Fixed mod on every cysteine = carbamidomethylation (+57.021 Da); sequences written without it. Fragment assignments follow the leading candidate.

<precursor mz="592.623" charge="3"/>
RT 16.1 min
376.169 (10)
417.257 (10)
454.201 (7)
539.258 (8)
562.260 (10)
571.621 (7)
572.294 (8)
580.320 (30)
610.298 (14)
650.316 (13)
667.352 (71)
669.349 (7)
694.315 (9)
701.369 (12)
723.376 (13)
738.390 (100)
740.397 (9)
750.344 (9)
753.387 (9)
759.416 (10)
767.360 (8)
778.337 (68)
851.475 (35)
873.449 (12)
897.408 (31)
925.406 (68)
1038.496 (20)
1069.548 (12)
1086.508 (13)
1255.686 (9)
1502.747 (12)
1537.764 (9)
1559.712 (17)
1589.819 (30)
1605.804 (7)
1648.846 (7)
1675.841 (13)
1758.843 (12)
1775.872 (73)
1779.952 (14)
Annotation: y3 +NRK (417.257) | y4 +Y (580.320) | y5 +S (667.352) | y6 +A (738.390) | y7 +L (851.475) | b6 (778.337) | b7 +F (925.406) | b8 +L (1038.496) | b7-H2O++ (454.201) | a6 (750.344) | a7 (897.408) | precursor (1775.872) | int(EREF) (562.260)
Rank 1: TDEREFFLASYNRK, 90%
Mods: none; Monoisotopic mass: 1774.8638 Da; Bond coverage: 6 of 13; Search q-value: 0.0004; Source protein: Tubulin--tyrosine ligase (Ttl, P38585); Organism: Mus musculus; Measured neutral mass: 1774.847 Da

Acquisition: The sample was obtained from Mus musculus. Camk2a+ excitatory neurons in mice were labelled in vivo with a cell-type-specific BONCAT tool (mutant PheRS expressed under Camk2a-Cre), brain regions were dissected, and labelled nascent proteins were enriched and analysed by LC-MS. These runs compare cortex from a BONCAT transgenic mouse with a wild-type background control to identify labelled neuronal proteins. Experimental condition: extract: BONCAT-labelled protein enrichment (DBCO beads). The proteins underwent trypsin digestion. The mass spectrometer was timsTOF Pro.